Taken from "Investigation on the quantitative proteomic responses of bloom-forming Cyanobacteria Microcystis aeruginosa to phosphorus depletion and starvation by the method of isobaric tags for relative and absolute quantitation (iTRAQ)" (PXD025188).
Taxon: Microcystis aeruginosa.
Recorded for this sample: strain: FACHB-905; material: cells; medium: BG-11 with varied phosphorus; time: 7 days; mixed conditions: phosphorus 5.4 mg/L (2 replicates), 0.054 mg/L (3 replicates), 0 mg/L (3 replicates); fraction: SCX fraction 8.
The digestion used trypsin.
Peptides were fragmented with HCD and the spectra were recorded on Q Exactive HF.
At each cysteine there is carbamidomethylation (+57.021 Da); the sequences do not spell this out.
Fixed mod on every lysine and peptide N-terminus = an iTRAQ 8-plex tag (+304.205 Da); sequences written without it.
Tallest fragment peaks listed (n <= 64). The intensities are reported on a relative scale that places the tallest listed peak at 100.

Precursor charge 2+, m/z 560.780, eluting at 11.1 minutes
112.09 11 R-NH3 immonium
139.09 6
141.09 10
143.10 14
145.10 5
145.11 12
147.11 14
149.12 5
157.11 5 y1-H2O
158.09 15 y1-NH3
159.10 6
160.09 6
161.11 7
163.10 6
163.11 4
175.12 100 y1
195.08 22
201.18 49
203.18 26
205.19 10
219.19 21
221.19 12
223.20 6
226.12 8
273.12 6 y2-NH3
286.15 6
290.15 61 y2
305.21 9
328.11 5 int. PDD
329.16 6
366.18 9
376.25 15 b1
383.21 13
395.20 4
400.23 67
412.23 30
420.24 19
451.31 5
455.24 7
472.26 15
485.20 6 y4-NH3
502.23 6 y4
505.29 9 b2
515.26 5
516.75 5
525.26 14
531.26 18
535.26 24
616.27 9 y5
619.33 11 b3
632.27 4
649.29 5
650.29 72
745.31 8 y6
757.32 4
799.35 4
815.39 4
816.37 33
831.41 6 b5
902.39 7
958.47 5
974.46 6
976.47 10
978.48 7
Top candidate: AENPDDR (0.95)
Calculated monoisotopic mass: 1119.5463 Da; Backbone bonds with an ion: 5 of 6; Organism: Microcystis aeruginosa; Precursor neutral mass: 1119.545 Da